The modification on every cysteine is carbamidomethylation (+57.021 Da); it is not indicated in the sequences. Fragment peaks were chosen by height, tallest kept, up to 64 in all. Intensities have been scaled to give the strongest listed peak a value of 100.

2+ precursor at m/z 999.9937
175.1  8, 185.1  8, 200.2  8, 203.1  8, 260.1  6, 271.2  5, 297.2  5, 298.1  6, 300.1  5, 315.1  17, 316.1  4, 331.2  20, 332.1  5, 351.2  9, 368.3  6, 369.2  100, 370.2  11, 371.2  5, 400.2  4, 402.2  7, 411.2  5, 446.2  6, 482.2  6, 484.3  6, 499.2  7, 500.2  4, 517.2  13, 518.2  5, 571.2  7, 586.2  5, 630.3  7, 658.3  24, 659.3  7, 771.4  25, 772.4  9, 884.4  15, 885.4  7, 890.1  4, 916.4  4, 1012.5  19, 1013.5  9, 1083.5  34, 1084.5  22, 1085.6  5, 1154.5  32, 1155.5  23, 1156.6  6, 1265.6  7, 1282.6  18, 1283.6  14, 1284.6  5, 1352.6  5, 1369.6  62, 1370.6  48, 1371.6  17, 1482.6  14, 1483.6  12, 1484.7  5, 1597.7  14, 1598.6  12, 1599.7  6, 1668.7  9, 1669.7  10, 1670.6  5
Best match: AMQADISQAAQILSSDPSR[+10.0083]
Confidence in the match: 0.99
Theoretical neutral mass: 1997.9716 Da; Precursor mass error: +0.6 ppm; Explained intensity: 81%; Cleavages seen: 16 of 18; From protein: Lamina-associated polypeptide 2, isoform alpha (TMPO, P42166); Position in protein: 592-610; Species: Homo sapiens; Order not shown by the fragments: A1-M2, P17-S18
Assignments: y1 = 185.1, y3 = 369.2, y4 = 484.3, y5 = 571.2, y6 = 658.3, y7 = 771.4, y8 = 884.4, y9 = 1012.5, y10 = 1083.5, y11 = 1154.5, y12 = 1282.6, y13 = 1369.6, y14 = 1482.6, y15 = 1597.7, y16 = 1668.7, b2 = 203.1, b3 = 331.2, b4 = 402.2, b5 = 517.2, b6 = 630.3, b9 = 916.4, y3-H2O = 351.2, y12-NH3 = 1265.6, y13-NH3 = 1352.6, b5-H2O = 499.2, a2 = 175.1, y3 isotope = 370.2, b5 isotope = 518.2, y6 isotope = 659.3, y7 isotope = 772.4, y8 isotope = 885.4, y9 isotope = 1013.5, y10 isotope = 1084.5, y11 isotope = 1155.5, y12 isotope = 1283.6, y13 isotope = 1370.6, y14 isotope = 1483.6, y15 isotope = 1598.6, y16 isotope = 1669.7

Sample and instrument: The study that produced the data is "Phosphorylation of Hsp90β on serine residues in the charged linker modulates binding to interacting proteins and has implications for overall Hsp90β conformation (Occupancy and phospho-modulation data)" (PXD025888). Sampled organism(s): Homo sapiens. Analysis was carried out on Orbitrap Fusion. The fragment scans are low resolution (about ±0.5 m/z).